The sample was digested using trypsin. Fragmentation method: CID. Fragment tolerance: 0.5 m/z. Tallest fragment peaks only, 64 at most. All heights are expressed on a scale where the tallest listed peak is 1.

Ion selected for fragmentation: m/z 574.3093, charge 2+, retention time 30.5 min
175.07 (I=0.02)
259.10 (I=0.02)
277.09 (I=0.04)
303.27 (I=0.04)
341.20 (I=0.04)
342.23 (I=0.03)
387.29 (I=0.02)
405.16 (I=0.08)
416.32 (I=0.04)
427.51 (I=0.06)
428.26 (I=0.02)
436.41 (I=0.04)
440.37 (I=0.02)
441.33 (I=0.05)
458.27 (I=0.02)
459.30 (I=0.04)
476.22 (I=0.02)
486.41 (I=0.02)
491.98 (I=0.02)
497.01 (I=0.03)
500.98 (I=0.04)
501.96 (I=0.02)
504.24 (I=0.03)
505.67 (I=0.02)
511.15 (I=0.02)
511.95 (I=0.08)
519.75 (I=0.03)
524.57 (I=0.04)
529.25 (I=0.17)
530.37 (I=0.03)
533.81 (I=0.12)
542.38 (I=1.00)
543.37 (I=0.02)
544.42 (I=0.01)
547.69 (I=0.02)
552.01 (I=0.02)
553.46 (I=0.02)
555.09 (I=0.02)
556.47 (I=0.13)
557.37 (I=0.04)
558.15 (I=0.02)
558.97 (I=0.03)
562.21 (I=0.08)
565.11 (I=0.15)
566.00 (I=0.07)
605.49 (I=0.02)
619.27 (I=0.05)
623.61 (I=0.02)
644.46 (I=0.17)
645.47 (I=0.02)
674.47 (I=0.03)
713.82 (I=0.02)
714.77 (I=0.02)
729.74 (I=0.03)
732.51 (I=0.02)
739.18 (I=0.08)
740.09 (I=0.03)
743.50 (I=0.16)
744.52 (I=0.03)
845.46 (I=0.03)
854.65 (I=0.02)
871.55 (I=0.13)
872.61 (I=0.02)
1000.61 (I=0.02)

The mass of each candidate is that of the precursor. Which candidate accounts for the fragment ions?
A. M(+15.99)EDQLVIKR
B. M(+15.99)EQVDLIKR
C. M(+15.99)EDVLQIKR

Answer: B
Matched b and y ions stand at 11 for A, 16 for B and 11 for C.

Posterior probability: 0.99
Peak identities: {"175.07": "y1+", "259.10": "b2-H2O+", "277.09": "b2+", "303.27": "y2+", "387.29": "b3-H2O+", "405.16": "b3+", "416.32": "y3+", "436.41": "y7++", "476.22": "a4+", "504.24": "b4+", "529.25": "y4+", "530.37": "y4+ isotope", "565.11": "precursor-H2O++", "619.27": "b5+", "644.46": "y5+", "645.47": "y5+ isotope", "743.50": "y6+", "744.52": "y6+ isotope", "845.46": "b7+", "871.55": "y7+", "872.61": "y7+ isotope"}